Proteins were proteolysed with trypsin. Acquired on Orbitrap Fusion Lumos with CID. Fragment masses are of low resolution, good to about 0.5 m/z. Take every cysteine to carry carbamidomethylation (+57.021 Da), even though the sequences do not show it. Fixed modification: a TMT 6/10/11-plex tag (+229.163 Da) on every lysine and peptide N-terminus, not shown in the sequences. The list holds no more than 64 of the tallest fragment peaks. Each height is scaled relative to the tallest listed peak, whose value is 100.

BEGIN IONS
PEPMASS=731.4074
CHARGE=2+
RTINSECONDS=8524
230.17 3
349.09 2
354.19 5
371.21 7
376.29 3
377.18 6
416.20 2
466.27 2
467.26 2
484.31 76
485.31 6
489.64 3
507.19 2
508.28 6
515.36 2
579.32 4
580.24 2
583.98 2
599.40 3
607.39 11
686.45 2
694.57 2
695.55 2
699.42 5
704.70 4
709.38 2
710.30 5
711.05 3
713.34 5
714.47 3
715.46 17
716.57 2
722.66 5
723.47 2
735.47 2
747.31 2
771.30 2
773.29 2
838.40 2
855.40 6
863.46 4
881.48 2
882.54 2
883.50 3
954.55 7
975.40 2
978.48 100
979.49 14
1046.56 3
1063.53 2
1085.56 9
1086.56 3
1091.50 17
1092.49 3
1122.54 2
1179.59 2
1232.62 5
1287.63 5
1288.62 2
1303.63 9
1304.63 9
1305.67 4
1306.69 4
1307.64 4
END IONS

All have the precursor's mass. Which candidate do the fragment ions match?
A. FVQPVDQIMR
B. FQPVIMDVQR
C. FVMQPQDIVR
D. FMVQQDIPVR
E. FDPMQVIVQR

Answer: D, FMVQQDIPVR.

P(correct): 0.99
Peaks accounted for:
y3: 371.21
y4: 484.31
y5: 599.40
y7: 855.40
y8: 954.55
y9: 1085.56
b1: 377.18
b2: 508.28
b3: 607.39
b5: 863.46
b6: 978.48
b7: 1091.50
b9: 1287.63
y3-NH3: 354.19
y4-H2O: 466.27
y6-H2O: 709.38
y6-NH3: 710.30
a3: 579.32
y4 M+1: 485.31
b6 M+1: 979.49
y9 M+1: 1086.56
b7 M+1: 1092.49
b9 M+1: 1288.62